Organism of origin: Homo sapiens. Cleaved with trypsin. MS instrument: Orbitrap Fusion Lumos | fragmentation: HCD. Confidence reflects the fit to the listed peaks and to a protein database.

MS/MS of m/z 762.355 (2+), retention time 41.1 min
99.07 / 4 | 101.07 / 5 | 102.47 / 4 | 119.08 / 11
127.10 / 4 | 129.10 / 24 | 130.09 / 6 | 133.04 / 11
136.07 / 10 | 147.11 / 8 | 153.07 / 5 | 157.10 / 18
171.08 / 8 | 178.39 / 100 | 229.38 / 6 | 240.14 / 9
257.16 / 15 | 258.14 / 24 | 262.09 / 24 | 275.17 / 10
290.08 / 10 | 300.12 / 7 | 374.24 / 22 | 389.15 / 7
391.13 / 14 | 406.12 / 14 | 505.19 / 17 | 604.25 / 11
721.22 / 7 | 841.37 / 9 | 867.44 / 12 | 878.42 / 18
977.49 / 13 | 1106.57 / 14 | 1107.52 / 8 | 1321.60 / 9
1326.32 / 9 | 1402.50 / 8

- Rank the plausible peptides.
  GVTC[+57.0215]EVC[+57.0215]MNVVQK
Confidence: 99%
Other contenders: none

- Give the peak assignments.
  {"101.07": "imm Q", "129.10": "a2+", "130.09": "y1-NH3+", "133.04": "imm C(cam)", "147.11": "y1+", "157.10": "b2+", "240.14": "b3-H2O+", "257.16": "y2-H2O+", "258.14": "b3+", "275.17": "y2+", "374.24": "y3+", "389.15": "int(C[+57.0215]EV)", "391.13": "int(TC[+57.0215]E)", "406.12": "int(C[+57.0215]MN)", "505.19": "int(VC[+57.0215]MN)", "878.42": "y7+", "977.49": "y8+"}

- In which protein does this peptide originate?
  Proactivator polypeptide-like 1 (PSAPL1, Q6NUJ1), residues 291 to 303.

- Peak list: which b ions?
  b2 and b3.

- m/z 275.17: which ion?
  The peak at m/z 275.17 belongs to y2+, i.e. the last 2 residues (QK), charge 1+.

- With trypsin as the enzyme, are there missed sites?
  No missed sites.